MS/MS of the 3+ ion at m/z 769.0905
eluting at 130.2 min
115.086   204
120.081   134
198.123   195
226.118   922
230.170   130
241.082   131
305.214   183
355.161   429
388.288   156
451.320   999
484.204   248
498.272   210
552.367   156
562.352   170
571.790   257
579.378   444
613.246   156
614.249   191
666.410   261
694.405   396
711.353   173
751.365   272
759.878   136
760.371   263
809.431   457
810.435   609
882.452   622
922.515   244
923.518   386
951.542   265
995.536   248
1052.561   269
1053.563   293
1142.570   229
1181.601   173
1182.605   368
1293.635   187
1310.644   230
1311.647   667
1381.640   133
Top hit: (tmtpro)-IDFSDIM(ox)VLGDINTK(tmtpro)
Est. probability: 0.99
Molecular formula: C90[13C]14H171N19[15N]4O32S
Monoisotopic mass: 2304.2532 Da
Precursor mass error: -1.5 ppm
Explained intensity: 25%
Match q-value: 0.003
Protein match: Solute carrier family 12 member 2 (SLC12A2, P55011)
Species: Homo sapiens
Explained peaks: 451.320 y1, 552.367 y2, 666.410 y3, 951.542 y6, 882.452 b5, 995.536 b6, 1142.570 b7, 120.081 F immonium, 305.214 intact tag

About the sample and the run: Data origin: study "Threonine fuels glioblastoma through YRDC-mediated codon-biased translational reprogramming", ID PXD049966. organism=Homo sapiens. Proteins were digested with trypsin. Precursors were fragmented using HCD; instrument: Orbitrap Fusion Lumos.